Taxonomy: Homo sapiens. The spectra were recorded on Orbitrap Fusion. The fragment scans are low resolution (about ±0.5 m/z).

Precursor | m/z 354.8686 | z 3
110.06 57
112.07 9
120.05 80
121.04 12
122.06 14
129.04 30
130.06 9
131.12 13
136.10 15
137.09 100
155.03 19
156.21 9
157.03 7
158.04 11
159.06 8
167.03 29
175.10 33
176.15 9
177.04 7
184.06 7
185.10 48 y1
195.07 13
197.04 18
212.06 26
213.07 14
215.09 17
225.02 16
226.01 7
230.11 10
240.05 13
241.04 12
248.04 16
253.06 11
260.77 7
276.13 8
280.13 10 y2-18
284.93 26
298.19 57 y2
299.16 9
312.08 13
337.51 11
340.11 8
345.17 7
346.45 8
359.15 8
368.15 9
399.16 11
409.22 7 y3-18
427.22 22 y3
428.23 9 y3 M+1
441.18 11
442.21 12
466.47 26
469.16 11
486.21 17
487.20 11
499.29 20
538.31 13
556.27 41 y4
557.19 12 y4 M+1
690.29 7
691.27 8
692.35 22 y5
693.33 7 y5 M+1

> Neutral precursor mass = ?
Result 1061.584 Da; calc: (m/z − 1.00728) × 3.

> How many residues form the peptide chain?
Residue count: 8.

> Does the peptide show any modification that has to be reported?
Modified: yes (a heavy SILAC label on K4 and a heavy SILAC label on R8).

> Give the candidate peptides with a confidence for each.
1. LQEK(+8.01)EELR(+10.01) (near certain, 99%)

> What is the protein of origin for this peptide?
Lamin-B1 (LMNB1, P20700), residues 30 to 37 (other genes whose proteins hold it: 1).

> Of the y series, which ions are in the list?
y1, y2, y3, y4 and y5.

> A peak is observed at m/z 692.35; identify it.
The signal at m/z 692.35 is annotated y5: the last 5 residues (KEELR), charge 1+.